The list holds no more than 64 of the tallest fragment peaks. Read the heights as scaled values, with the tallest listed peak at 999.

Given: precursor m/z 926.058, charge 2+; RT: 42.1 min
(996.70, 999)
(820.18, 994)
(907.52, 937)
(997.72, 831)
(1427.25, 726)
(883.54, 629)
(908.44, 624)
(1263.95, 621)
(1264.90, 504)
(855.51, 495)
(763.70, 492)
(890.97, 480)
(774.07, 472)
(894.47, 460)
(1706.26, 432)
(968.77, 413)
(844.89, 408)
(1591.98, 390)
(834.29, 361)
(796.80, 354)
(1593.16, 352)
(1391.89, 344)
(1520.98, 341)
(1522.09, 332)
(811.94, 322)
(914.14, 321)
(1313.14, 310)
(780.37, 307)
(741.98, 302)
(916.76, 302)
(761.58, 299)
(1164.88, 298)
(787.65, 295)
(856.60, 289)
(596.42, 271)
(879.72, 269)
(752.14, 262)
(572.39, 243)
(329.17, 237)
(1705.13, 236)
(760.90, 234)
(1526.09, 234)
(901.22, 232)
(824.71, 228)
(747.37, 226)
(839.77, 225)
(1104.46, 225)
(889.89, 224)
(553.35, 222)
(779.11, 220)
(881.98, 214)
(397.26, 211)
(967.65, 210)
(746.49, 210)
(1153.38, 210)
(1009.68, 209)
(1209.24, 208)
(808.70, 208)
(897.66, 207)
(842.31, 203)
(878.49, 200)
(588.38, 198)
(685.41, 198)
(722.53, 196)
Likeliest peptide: VILVGGSTRIPAVQEAIK - 99%
Mods: none | Calculated mass: 1850.0989 Da | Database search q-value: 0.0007 | Neutral mass: 1850.101 Da
Explained peaks:
ion	m/z
a4	397.26
y5	588.38
y13(2+)	685.41
y15(2+)	763.70
b16(2+)	796.80
y16(2+)	820.18
y8	855.51
y8+i	856.60
b9	883.54
precursor-H2O(2+)	916.76
y9	968.77
b10	996.70
b12	1164.88
b13	1263.95
b13+i	1264.90
b14	1391.89
b15	1520.98
b15+i	1522.09
y15	1526.09
b16	1591.98
b16+i	1593.16
b17	1705.13

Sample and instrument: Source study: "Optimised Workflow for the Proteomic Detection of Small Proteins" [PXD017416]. The analysed material came from Bacillus subtilis subsp. subtilis str. 168. Conditions of this sample: strain: 168 trp+; material: cells (intracellular proteins); extract: Lys-C digest; method: LTQ Orbitrap Elite, CID. Fragmentation = CID. Low-resolution MS/MS; allow 0.5 m/z on fragment masses.